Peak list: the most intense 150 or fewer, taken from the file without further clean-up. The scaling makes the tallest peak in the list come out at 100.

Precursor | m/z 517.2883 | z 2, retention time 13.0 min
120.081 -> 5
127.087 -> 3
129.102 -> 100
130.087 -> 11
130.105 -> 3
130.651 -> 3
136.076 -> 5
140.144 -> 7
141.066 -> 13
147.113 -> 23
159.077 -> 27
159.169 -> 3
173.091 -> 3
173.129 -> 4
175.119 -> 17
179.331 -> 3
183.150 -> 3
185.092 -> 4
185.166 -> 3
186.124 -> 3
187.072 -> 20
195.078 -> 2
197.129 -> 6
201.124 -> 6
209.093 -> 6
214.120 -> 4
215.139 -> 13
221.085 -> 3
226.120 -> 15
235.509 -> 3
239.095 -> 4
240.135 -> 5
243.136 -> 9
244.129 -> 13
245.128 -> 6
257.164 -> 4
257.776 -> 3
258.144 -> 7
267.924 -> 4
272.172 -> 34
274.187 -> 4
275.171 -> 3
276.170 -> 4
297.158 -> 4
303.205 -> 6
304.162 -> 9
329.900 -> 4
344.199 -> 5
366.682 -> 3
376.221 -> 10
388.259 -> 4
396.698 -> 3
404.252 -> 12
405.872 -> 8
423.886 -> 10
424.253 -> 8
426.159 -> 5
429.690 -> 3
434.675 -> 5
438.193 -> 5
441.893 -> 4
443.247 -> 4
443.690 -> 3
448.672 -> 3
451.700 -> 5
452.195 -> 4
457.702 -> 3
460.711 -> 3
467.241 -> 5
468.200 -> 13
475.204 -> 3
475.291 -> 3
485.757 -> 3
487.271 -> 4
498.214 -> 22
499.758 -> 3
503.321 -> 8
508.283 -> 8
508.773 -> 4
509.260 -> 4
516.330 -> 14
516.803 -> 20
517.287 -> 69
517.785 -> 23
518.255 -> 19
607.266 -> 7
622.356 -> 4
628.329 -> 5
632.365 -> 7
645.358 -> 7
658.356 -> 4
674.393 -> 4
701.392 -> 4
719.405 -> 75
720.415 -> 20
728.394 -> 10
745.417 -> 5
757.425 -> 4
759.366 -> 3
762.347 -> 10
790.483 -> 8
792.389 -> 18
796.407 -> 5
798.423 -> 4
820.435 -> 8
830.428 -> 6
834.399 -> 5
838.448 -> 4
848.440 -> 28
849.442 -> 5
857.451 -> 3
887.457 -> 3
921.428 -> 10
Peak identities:
147.11,y1
275.17,y2
376.22,y3
475.29,y4
622.36,y5
719.41,y6
424.25,y7++
187.07,b2
658.36,b6
887.46,b8
129.10,y1-H2O
130.09,y1-NH3
258.14,y2-NH3
701.39,y6-H2O
297.16,b3-H2O
159.08,a2
508.28,parent-H2O++
508.77,parent-NH3++
517.29,parent++
344.20,internal-PFV
120.08,immonium F
130.11,y1-H2O 13C
517.79,parent++ 13C
720.42,y6 13C
Rank 1: ADKPFVTQK - very high, 99%
Mods: none
Calculated monoisotopic mass: 1032.5604 Da
Precursor mass error: +1.6 ppm
Bond coverage: 7 of 8
Observed mass: 1032.562 Da

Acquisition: Proteins were proteolysed with trypsin. Instrument: LTQ Orbitrap Elite; fragmentation: HCD.